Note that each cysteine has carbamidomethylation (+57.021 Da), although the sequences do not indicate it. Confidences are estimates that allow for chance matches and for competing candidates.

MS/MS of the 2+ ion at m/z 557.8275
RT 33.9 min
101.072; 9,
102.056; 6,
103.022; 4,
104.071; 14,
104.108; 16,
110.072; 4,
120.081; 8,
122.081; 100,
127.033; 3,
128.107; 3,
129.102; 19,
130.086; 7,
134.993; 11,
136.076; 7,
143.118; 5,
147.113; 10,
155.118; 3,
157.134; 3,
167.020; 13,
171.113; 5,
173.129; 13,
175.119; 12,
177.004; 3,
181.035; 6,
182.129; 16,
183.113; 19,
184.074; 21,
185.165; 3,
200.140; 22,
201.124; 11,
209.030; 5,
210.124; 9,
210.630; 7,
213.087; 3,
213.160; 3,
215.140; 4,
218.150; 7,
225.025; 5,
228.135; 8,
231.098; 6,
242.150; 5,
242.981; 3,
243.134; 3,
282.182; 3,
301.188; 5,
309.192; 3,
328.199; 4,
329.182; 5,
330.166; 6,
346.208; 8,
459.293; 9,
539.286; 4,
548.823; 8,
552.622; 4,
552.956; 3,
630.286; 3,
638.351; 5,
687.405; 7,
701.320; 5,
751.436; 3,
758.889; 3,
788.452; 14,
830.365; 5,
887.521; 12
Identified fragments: 147.113 = y1 +K | 218.150 = y2 +A | 346.208 = y3 +Q | 459.293 = y4 +L | 687.405 = y6 +EV | 788.452 = y7 +T | 887.521 = y8 +V | 228.135 = b2 +QV | 129.102 = y1-H2O | 130.086 = y1-NH3 | 201.124 = y2-NH3 | 328.199 = y3-H2O | 329.182 = y3-NH3 | 210.124 = b2-H2O | 309.192 = b3-H2O | 539.286 = b5-H2O | 638.351 = b6-H2O | 751.436 = b7-H2O | 101.072 = a1 | 200.140 = a2 | 548.823 = precursor-H2O^2 | 330.166 = internal VTE | 102.056 = imm. E
What it could be:
1. QVVTEVLQAK: 99%
Bonds covered: 7 of 9; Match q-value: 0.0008; Stretches of unproven order: Q1-V2, E5-V6

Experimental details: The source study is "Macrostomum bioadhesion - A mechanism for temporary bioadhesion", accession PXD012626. Organism: Macrostomum lignano. Conditions of this sample: strain: DV1. Digestion: trypsin. Measured on Q Exactive (HCD).